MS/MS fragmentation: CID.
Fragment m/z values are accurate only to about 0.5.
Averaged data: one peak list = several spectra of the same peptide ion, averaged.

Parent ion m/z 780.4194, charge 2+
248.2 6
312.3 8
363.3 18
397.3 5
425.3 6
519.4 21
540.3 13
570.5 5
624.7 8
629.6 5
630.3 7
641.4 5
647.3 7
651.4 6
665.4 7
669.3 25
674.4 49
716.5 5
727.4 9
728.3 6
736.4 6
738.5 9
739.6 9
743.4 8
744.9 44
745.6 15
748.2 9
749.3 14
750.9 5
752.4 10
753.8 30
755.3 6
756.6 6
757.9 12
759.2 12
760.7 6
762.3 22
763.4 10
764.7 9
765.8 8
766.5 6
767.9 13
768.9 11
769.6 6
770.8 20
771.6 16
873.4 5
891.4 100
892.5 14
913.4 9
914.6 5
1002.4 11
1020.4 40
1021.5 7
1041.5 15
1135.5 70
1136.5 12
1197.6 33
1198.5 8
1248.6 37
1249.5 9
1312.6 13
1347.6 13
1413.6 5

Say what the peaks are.
y2 = 248.2, y3 = 363.3, y5 = 519.4, y6 = 647.3, y8 = 891.4, y9 = 1020.4, y10 = 1135.5, y11 = 1248.6, y11++ = 624.7, y12 = 1347.6, y12++ = 674.4, b3 = 312.3, b4 = 425.3, b5 = 540.3, b6 = 669.3, b7 = 766.5, b8 = 913.4, b9 = 1041.5, b11 = 1197.6, b12 = 1312.6, b13 = 1413.6, y6-NH3 = 630.3, y8-H2O = 873.4, y9-H2O = 1002.4, y12-H2O++ = 665.4, b6-H2O = 651.4, a4 = 397.3, a6 = 641.4, y8 iso1 = 892.5, b8 iso1 = 914.6, y9 iso1 = 1021.5, y10 iso1 = 1136.5, b11 iso1 = 1198.5, y11 iso1 = 1249.5

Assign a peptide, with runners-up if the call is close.
1. LVVLDEPFQGVDTK (confident)